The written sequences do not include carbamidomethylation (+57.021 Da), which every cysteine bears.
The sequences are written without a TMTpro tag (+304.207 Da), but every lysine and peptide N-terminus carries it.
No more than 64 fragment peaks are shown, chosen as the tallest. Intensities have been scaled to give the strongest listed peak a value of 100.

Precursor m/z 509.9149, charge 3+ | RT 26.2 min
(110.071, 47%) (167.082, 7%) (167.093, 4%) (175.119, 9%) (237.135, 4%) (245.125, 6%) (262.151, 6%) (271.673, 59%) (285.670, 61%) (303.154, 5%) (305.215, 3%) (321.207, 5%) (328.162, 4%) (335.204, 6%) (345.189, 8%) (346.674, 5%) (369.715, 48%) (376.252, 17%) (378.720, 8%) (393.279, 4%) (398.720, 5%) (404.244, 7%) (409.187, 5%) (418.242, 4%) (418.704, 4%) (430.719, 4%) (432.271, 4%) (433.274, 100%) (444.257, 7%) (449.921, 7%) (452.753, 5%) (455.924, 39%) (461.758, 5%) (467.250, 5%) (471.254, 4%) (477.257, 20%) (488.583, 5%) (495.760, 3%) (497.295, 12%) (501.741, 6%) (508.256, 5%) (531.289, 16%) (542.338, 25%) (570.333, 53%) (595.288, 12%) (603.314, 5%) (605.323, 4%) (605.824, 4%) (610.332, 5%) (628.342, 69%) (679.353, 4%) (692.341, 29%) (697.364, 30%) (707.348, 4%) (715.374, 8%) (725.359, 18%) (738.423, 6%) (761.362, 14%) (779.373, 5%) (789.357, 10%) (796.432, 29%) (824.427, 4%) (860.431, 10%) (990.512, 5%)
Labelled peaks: 110.07: H immonium; 175.12: y1; 237.14: HV internal; 245.13: y2-NH3; 262.15: y2; 285.67: b3 2+; 305.22: whole tag; 335.20: b4 2+; 345.19: y3-CH4SO; 346.67: y6 2+; 369.72: b5-H3PO4 2+; 376.25: b1; 409.19: y3; 418.24: b6-H3PO4 2+; 418.70: b5 2+; 430.72: y8-H3PO4 2+; 433.27: b2; 444.26: y4-CH4SO; 461.76: b7-H3PO4 2+; 477.26: parent-H3PO4 3+; 488.58: parent-CH4SO 3+; 501.74: b7-H2O 2+; 508.26: y4; 531.29: y5-CH4SO; 542.34: a3; 570.33: b3; 595.29: y5; 628.34: y6-CH4SO; 692.34: y6; 738.42: b5-H3PO4; 761.36: y7-H3PO4; 860.43: y8-H3PO4
Suggested sequence: AGHVS[Phospho]PSVM[Oxidation]SR
Probability: 99%
Close rivals: none in contention
Modified residues: phosphorylation on S5 and oxidation on M9 | Monoisotopic mass: 1526.7237 Da | Matched intensity: 66% | Cleavages seen: 10 of 10 | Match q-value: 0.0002 | Observed mass: 1526.723 Da

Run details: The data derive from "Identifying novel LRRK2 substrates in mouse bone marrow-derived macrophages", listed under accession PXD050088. The sample material stems from Mus musculus. The study asks how the Parkinson's disease-linked LRRK2 G2019S variant, and a kinase-dead D1994A mutant, change LRRK2 substrate phosphorylation in mouse bone marrow-derived macrophages after lysosomal damage. Wild-type and mutant macrophages, untreated or treated with LLOMe, were compared by TMTpro 16-plex proteomics and phosphoproteomics with four replicates per condition. Experimental condition: material: bone marrow-derived macrophages. Cleaved with trypsin. Measured on Orbitrap Eclipse (HCD).